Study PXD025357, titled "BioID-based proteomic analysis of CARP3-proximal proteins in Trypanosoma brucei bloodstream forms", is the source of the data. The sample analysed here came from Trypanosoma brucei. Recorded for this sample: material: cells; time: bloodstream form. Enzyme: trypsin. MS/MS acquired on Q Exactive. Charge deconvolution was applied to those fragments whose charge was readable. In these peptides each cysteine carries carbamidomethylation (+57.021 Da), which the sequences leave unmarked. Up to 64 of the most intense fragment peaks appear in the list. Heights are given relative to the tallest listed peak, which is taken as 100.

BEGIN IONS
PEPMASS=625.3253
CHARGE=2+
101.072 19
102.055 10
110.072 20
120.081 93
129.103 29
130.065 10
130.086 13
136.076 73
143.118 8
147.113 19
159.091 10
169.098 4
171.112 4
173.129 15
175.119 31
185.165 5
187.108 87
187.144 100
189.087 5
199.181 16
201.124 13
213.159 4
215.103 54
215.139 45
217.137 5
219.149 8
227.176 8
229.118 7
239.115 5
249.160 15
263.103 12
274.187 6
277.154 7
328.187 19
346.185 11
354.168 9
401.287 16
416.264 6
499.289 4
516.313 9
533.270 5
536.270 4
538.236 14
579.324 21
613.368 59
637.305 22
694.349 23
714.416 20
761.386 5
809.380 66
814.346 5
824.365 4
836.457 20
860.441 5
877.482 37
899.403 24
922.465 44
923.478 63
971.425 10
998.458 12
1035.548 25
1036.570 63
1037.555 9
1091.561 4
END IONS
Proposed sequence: DVLLDDYAGLR (confidence 0.99)
PTMs: none
Calculated monoisotopic mass: 1248.6350 Da
Precursor error: +0.8 ppm
Share of listed intensity explained: 32%
Bond coverage: 7 of 10
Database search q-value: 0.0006
What each peak is: y1 (175.119), y4 (416.264), y5 (579.324), y6 (694.349), y7 (809.380), y8 (922.465), y9 (1035.548), b2 (215.103), b3 (328.187), a2 (187.108), Y immonium (136.076)